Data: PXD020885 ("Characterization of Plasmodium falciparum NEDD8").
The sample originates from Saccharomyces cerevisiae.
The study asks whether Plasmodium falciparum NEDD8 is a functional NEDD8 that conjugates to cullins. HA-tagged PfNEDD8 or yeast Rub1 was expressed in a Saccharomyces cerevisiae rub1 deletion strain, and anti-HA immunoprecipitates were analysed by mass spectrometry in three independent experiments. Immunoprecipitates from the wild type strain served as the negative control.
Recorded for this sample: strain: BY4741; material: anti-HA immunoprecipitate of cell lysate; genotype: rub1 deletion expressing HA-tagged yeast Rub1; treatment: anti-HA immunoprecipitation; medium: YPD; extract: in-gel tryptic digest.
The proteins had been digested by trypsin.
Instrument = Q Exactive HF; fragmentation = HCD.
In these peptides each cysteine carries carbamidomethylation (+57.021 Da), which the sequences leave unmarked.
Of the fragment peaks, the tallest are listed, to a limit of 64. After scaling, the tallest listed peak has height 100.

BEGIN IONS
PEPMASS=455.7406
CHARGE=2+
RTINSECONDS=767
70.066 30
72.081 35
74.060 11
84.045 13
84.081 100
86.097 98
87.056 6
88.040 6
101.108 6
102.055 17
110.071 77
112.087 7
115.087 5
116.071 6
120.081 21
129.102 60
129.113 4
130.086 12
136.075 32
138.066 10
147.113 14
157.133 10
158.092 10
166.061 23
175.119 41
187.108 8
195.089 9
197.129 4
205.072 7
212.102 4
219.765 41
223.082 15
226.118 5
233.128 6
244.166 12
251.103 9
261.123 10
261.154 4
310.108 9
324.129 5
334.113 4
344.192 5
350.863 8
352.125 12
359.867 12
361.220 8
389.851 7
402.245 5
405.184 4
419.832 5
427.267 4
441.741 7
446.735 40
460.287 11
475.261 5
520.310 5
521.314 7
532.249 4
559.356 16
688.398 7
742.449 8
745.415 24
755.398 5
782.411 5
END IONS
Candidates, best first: {"(fo)-HGEVVSVR": 0.90}
Molecular formula: C38H63N13O13; Theoretical neutral mass: 909.4668 Da; Precursor mass error: -0.2 ppm; Explained intensity: 40%; Bonds covered: 6 of 7; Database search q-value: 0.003; From protein: Nuclear localization sequence-binding protein (NSR1, P27476); Neutral mass: 909.467 Da
Labelled peaks:
175.119	y1 +R
361.220	y3 +SV
460.287	y4 +V
559.356	y5 +V
688.398	y6 +E
745.415	y7 +G
166.061	b1 +(fo)-H
223.082	b2 +G
352.125	b3 +E
158.092	y1-NH3
344.192	y3-NH3
205.072	b2-H2O
334.113	b3-H2O
532.249	b5-H2O
138.066	a1
195.089	a2
324.129	a3
446.735	p-H2O^2
72.081	imm. V
84.045	imm. E-H2O
102.055	imm. E
110.071	imm. H
112.087	imm. R-NH3
129.113	imm. R